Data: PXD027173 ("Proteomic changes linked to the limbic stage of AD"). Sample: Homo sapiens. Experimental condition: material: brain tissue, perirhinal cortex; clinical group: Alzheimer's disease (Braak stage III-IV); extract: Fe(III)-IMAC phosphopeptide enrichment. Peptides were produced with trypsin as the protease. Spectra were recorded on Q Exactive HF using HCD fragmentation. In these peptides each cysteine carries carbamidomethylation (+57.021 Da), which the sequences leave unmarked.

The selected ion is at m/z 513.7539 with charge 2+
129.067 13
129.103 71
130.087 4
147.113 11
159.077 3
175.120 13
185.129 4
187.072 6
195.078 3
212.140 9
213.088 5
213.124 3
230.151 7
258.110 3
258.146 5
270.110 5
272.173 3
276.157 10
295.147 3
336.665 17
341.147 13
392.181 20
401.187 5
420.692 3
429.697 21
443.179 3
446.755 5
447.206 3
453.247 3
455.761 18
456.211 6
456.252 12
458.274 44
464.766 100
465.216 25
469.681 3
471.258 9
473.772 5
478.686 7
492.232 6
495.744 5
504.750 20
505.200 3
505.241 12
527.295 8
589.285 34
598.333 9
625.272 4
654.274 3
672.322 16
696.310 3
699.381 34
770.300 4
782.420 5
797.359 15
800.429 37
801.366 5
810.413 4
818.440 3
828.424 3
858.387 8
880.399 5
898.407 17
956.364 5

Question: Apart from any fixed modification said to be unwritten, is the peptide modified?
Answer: Yes, the peptide bears phosphorylation on S5.

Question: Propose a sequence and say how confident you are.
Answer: KTTAS[Phospho]PSVR
Probability: 0.99
Competing matches: none close

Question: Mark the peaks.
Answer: {"175.120": "y1", "458.274": "y4", "625.272": "y5", "696.310": "y6", "797.359": "y7", "898.407": "y8", "230.151": "b2", "527.295": "y5-H3PO4", "598.333": "y6-H3PO4", "699.381": "y7-H3PO4", "800.429": "y8-H3PO4", "880.399": "y8-H2O", "212.140": "b2-H2O", "213.124": "b2-NH3", "471.258": "b5-H3PO4", "464.766": "parent-H3PO4++", "504.750": "parent-H2O++", "505.241": "parent-NH3++"}

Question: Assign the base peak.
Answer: m/z 464.766 corresponds to parent-H3PO4++, i.e. the whole peptide after loss of phosphoric acid.